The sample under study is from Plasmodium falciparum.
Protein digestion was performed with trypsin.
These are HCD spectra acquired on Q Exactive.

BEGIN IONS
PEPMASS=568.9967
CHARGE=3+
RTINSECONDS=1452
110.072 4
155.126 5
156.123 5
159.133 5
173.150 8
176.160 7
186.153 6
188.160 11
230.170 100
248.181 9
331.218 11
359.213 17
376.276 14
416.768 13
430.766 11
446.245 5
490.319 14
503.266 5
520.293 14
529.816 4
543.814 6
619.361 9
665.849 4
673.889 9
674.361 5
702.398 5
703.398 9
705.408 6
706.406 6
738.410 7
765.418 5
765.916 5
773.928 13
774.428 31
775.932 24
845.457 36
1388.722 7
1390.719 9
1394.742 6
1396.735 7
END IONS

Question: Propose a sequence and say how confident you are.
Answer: [+229.1629]-ESGK[+229.1629]PEENK[+229.1629]
Match confidence: 99%

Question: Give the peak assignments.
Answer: {"cleaved tag": 230.170, "a1": 331.218, "b1": 359.213, "y1": 376.276, "b4 2+": 430.766, "b2": 446.245, "y2": 490.319, "b3": 503.266, "b6 2+": 543.814, "y3": 619.361, "y8 2+": 673.889, "y5": 845.457}

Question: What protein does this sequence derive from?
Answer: Glycophorin-binding protein 130 (GBP130, Q8I6U8), residues 177 to 185.

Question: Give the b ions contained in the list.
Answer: b1, b2, b3, b4 and b6.

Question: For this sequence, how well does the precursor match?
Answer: The calculated value is m/z 568.9960, and the resulting error is +1.2 ppm.